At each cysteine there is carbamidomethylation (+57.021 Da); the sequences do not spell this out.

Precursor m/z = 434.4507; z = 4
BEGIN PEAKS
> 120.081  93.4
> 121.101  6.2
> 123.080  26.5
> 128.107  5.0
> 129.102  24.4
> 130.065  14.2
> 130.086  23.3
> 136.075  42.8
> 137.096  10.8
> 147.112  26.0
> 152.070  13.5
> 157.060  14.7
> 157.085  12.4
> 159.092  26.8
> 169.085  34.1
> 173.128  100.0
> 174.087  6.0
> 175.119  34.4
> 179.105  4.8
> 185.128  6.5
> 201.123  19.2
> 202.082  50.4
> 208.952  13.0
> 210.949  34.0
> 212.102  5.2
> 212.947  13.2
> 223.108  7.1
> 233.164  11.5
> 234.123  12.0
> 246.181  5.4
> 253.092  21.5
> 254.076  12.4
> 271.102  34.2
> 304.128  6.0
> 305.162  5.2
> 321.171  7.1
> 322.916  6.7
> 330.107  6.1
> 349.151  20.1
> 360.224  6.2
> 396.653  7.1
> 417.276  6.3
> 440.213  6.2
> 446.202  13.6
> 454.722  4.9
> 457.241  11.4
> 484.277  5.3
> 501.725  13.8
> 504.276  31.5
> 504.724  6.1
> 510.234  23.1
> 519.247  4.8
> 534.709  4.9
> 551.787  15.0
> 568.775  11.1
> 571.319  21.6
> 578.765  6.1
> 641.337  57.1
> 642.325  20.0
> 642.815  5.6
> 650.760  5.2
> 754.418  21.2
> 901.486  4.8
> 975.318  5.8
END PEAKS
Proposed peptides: {"NSSYFVEWIPNNVK with a potassium ion in place of a proton (+37.956 Da) (unlocalised)": 0.90}
Neutral mass: 1733.774 Da
Annotated peaks: {"imm F": 120.081, "b2+": 202.082, "imm Y": 136.075, "b3-H2O+": 271.102, "imm W": 159.092, "y1+": 147.112, "y1-H2O+": 129.102, "y1-NH3+": 130.086, "y8-H2O++": 510.234, "y5+": 571.319, "y4-NH3+": 457.241, "y9++": 568.775, "y3+": 360.224, "a2+": 174.087, "y2+": 246.181, "y8++": 519.247}

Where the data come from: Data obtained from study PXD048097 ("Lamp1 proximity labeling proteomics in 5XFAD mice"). Organism(s): Mus musculus. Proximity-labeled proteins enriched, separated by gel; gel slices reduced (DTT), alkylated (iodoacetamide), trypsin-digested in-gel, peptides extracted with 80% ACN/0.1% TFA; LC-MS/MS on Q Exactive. Conditions of this sample: treatment: proximity labeling with Lamp1 bait. Protease: trypsin. Peptides were fragmented with HCD and the spectra were recorded on Q Exactive.